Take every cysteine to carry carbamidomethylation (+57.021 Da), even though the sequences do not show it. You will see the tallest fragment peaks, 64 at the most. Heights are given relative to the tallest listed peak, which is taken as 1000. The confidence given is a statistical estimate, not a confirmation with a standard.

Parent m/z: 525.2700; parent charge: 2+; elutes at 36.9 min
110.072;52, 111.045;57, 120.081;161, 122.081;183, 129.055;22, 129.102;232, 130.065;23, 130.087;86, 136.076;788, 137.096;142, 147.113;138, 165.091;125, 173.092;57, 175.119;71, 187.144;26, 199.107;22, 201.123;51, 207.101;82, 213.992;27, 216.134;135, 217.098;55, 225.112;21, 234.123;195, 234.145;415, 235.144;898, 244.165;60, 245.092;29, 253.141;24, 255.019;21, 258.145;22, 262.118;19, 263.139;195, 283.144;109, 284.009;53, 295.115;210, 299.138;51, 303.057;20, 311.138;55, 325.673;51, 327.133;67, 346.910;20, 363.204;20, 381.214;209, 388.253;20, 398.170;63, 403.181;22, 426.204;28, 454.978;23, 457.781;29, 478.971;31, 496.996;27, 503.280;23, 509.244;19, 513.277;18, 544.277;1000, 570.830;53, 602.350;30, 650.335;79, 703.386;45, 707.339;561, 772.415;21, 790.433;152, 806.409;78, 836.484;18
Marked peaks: y1 at 147.113; y2 at 234.145; y3 at 381.214; y4 at 544.277; y5 at 707.339; y6 at 806.409; y1-H2O at 129.102; y1-NH3 at 130.087; y3-H2O at 363.204; a2 at 216.134; internal VY-CO at 235.144; internal VY at 263.139; internal YF-CO at 283.144; internal YY-CO at 299.138; internal YF at 311.138; internal YY at 327.133; internal YFS at 398.170; internal VYY at 426.204; imm F at 120.081; imm Y at 136.076
Match: N(deam)KVYYFSK
Assignment confidence: 99%
Alternatives: -
Modified residues: deamidation on N1 | Chemical formula: C51H72N10O14 | Bonds covered: 6 of 7 | Protein's organism: Homo sapiens | Residues whose order the peaks leave open: N1-K2

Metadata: This one is from Homo sapiens. Fragmentation: HCD.